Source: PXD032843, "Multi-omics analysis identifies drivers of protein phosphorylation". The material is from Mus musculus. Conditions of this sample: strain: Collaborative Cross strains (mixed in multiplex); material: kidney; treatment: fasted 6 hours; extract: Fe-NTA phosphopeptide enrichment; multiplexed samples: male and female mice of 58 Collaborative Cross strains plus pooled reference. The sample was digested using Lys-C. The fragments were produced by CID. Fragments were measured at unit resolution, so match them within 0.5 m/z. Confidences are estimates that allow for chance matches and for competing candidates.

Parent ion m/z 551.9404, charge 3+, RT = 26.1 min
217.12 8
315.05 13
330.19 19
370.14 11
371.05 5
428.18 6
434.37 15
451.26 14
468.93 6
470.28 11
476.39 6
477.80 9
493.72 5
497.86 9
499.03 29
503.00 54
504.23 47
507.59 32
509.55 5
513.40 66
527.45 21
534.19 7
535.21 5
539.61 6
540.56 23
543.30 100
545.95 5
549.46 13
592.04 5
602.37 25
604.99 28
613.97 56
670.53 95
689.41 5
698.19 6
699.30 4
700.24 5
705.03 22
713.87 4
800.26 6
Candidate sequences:
* (+304.21)-VVVHQETEIS(+79.97)E	0.99
Modified residues: a TMTpro tag on the N-terminus and phosphorylation on S10 | Molecular formula: C62[13C]7H114N15[15N]2O27P | Cleavages seen: 7 of 10 | Protein's organism: Mus musculus | Measured neutral mass: 1652.799 Da | Peptide ends: one end was not made by the enzyme
Annotation: b9 2+ (670.53) | b8 2+ (613.97) | b6 2+ (499.03) | b8-H2O 2+ (604.99) | b3 (602.37) | b7-H2O 2+ (540.56) | b10-H3PO4 2+ (705.03) | y3-H3PO4 (330.19) | b5 2+ (434.37) | b7 2+ (549.46) | y2 (315.05) | b4 2+ (370.14) | y8-H3PO4 2+ (477.80) | y2-H3PO4 (217.12) | y3 (428.18) | parent-H2O 3+ (545.95) | y6-H3PO4 (689.41)